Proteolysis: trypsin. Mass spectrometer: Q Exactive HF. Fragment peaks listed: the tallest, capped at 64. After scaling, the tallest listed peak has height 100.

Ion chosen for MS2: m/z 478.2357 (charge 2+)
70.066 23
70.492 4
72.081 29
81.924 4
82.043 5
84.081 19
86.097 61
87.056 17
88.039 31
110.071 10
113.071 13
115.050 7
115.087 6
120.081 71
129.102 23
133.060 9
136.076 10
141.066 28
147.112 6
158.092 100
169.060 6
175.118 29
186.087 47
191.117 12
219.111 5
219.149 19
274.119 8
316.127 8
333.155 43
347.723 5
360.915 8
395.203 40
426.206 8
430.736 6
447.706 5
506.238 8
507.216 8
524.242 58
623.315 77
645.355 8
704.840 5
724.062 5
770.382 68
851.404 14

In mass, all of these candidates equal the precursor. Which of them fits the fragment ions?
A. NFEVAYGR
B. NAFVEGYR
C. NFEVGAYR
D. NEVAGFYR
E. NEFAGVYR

Which one? B, NAFVEGYR.

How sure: 99%
Peak assignments: 175.118 (y1), 395.203 (y3), 524.242 (y4), 623.315 (y5), 770.382 (y6), 186.087 (b2), 333.155 (b3), 506.238 (y4-H2O), 507.216 (y4-NH3), 169.060 (b2-NH3), 316.127 (b3-NH3), 87.056 (a1), 158.092 (a2), 191.117 (internal-AF-CO), 219.111 (internal-AF), 72.081 (imm(V)), 120.081 (imm(F)), 136.076 (imm(Y))